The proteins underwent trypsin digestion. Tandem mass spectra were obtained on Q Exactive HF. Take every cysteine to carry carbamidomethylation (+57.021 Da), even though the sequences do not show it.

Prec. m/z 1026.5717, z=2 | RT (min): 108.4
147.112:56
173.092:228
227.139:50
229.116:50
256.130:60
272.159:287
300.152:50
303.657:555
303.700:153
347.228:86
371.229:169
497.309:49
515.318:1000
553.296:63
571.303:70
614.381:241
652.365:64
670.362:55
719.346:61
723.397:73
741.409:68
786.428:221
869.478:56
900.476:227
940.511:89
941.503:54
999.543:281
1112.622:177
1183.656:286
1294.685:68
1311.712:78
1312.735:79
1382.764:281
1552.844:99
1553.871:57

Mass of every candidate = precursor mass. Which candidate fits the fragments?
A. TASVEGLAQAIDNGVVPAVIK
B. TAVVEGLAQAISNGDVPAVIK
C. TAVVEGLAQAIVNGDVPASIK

Choice C, TAVVEGLAQAIVNGDVPASIK. Ion matches (b and y): 3 for A, 13 for B and 18 for C.

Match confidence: 0.99
Annotation:
ion	m/z
y1	147.112
y3	347.228
y5	515.318
y6	614.381
y8	786.428
y9	900.476
y10	999.543
y11	1112.622
y12	1183.656
y13	1311.712
y14	1382.764
y16	1552.844
b2	173.092
b3	272.159
b4	371.229
b8	741.409
b9	869.478
b10	940.511
y5-H2O	497.309
y13-NH3	1294.685
b7-H2O	652.365
b8-H2O	723.397
int. VE	229.116
int. PAS	256.130
int. EGL	300.152